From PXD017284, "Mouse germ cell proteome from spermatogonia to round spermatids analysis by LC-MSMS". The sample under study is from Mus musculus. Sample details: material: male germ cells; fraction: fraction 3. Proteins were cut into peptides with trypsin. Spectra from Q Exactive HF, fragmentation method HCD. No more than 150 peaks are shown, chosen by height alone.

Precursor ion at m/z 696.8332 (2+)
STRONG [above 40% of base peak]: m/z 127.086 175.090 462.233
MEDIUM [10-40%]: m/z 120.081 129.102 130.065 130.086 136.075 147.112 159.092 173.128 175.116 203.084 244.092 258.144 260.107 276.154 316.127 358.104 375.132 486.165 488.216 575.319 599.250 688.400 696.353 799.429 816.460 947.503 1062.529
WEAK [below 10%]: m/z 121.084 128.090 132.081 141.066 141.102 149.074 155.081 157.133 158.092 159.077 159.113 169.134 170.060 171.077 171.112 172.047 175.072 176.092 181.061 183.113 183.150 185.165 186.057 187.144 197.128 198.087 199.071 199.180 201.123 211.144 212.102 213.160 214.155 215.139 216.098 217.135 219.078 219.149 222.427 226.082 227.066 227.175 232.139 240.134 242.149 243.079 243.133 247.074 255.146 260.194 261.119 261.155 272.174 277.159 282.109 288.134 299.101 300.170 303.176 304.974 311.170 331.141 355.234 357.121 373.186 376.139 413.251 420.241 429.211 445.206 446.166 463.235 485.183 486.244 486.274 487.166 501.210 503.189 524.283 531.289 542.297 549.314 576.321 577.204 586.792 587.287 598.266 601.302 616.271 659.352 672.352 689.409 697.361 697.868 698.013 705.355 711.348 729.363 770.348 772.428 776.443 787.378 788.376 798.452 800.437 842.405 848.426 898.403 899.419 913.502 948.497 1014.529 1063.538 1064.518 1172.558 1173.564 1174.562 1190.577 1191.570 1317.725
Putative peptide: AMQDMQLLWEK 99%
Modified residues: none; Explained intensity: 49%; Bonds covered: 9 of 10; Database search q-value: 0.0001; Protein: SURP and G-patch domain-containing protein 1 (Sugp1, Q8CH02); Location: 462-472; Species: Mus musculus; Precursor neutral mass: 1391.652 Da; Stretches of unproven order: A1-M2
Fragment matches: 175.090 a2, 462.233 y3, 375.132 internal MQD, 129.102 y1-18, 575.319 y4, 258.144 y2-18, 147.112 y1, 276.154 y2, 1062.529 y8, 159.092 immonium W, 688.400 y5, 203.084 b2, 947.503 y7, 130.086 y1-17, 488.216 internal DMQL, 799.429 y6-17, 816.460 y6, 1190.577 y9, 463.235 y3 isotope, 446.166 b4, 1173.564 y9-17, 586.792 y9-18(2+), 373.186 internal MQL, 1063.538 y8 isotope, 948.497 y7 isotope, 576.321 y4 isotope, 503.189 internal QDMQ, 355.234 internal QLL, 445.206 y3-17, 429.211 internal LWE, 331.141 b3, 176.092 a2 isotope, 1174.562 y9-17 isotope, 486.274 internal MQLL, 689.409 y5 isotope, 542.297 internal LLWE, 277.159 y2 isotope, 798.452 y6-18, 1172.558 y9-18, 376.139 internal MQD isotope, 413.251 internal LLW, 577.204 b5, 800.437 y6-17 isotope